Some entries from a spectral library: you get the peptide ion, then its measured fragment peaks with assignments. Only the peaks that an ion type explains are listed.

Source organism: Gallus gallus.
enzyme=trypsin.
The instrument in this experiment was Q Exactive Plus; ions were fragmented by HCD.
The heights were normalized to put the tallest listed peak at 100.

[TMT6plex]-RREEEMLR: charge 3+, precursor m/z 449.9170
(806.37 9) y6
(788.36 7) y6-H2O
(677.33 8) y5
(548.29 13) y4
(530.78 12) b6^2
(530.28 5) y4-H2O
(522.26 10) b6-NH3^2
(481.74 5) y7^2
(465.25 17) b5^2
(456.74 16) b5-NH3^2
(444.24 100) parent-NH3^3
(443.91 11) parent-H2O^3
(419.24 8) y3
(400.73 6) b4^2
(392.22 3) b4-NH3^2
(386.27 3) b1
(288.20 4) y2
(271.69 23) b2^2
(271.18 5) y2-NH3
(230.17 4) cleaved tag
(175.12 48) y1
(158.09 7) y1-NH3
(112.09 10) imm(R-NH3)
(104.05 5) imm(M)
(102.06 6) imm(E)
Estimated probability: 0.99

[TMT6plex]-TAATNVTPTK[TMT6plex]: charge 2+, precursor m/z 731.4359
(1131.65 12) y9
(1086.59 6) b9
(1060.61 11) y8
(989.58 19) y7
(888.50 52) b7
(871.49 5) b7-H2O+i
(870.49 5) b7-H2O
(860.50 4) a7
(787.45 42) b6
(774.49 12) y5
(759.45 12) a6
(722.93 29) parent-NH3^2
(722.43 32) parent-H2O^2
(688.38 45) b5
(675.42 48) y4
(670.36 6) b5-H2O
(660.39 4) a5
(574.38 100) y3
(477.33 6) y2
(473.29 31) b3
(445.30 6) a3
(402.25 33) b2
(384.24 3) b2-H2O
(376.27 33) y1
(374.26 9) a2
(331.22 31) b1
(303.22 11) a1
(230.17 71) cleaved tag
Estimated probability: 0.99

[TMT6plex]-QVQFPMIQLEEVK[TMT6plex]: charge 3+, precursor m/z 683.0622
(960.51 55) b6
(956.55 6) y6-H2O
(846.51 29) y5
(732.42 100) b4
(604.38 33) y3
(585.35 61) b3
(475.34 40) y2
(470.24 11) int. PMIQ
(457.30 19) b2
(376.27 80) y1
(358.23 12) b1
(259.09 6) int. EE
(243.13 11) int. LE
(242.15 10) int. IQ
(230.17 37) cleaved tag
(229.10 17) int. PM
(215.14 9) int. LE-CO
(201.10 10) int. PM-CO
(120.08 46) imm(F)
(102.06 5) imm(E)
(101.07 10) imm(Q)
Estimated probability: 0.99